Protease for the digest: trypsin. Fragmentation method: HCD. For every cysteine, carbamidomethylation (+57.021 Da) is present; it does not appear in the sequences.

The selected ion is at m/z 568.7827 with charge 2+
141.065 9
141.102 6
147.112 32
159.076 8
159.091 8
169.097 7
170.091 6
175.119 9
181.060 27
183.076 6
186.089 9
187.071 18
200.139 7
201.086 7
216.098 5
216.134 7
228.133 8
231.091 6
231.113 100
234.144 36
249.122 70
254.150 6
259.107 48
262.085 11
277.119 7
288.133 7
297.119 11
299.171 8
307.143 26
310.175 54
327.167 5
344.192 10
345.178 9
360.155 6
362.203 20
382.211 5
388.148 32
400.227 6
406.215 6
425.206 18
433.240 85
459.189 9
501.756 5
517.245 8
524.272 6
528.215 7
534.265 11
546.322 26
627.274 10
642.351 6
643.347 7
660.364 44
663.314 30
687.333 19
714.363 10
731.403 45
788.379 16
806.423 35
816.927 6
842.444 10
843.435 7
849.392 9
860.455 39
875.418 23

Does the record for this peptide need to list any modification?
No, none to report.

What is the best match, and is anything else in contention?
EFEANIAQSK (confidence 0.95)

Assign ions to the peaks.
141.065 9 n/a
141.102 6 n/a
147.112 32 y1
159.076 8 n/a
159.091 8 n/a
169.097 7 n/a
170.091 6 n/a
175.119 9 n/a
181.060 27 n/a
183.076 6 int EA-H2O
186.089 9 int AN
187.071 18 n/a
200.139 7 int NI-CO
201.086 7 int EA
216.098 5 int QS
216.134 7 y2-H2O
228.133 8 int NI
231.091 6 n/a
231.113 100 n/a
234.144 36 y2
249.122 70 a2
254.150 6 n/a
259.107 48 b2-H2O
262.085 11 n/a
277.119 7 b2
288.133 7 n/a
297.119 11 n/a
299.171 8 int ANI
307.143 26 n/a
310.175 54 n/a
327.167 5 n/a
344.192 10 y3-H2O
345.178 9 y3-NH3
360.155 6 n/a
362.203 20 y3
382.211 5 n/a
388.148 32 b3-H2O
400.227 6 n/a
406.215 6 n/a
425.206 18 n/a
433.240 85 y4
459.189 9 b4-H2O
501.756 5 n/a
517.245 8 n/a
524.272 6 n/a
528.215 7 n/a
534.265 11 n/a
546.322 26 y5
627.274 10 n/a
642.351 6 y6-H2O
643.347 7 y6-NH3
660.364 44 y6
663.314 30 n/a
687.333 19 n/a
714.363 10 n/a
731.403 45 y7
788.379 16 n/a
806.423 35 n/a
816.927 6 n/a
842.444 10 y8-H2O
843.435 7 n/a
849.392 9 n/a
860.455 39 y8
875.418 23 n/a

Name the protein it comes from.
Zn-dependent protease (B9G79_14955, A0A1Z3NDL9, Bdellovibrio bacteriovorus), residues 202 to 211 (shared; other genes: 2).

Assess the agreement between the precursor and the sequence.
m/z calculated: 568.7828. Resulting error: -0.1 ppm.

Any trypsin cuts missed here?
There are none.

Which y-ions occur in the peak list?
y1, y2, y3, y4, y5, y6, y7 and y8.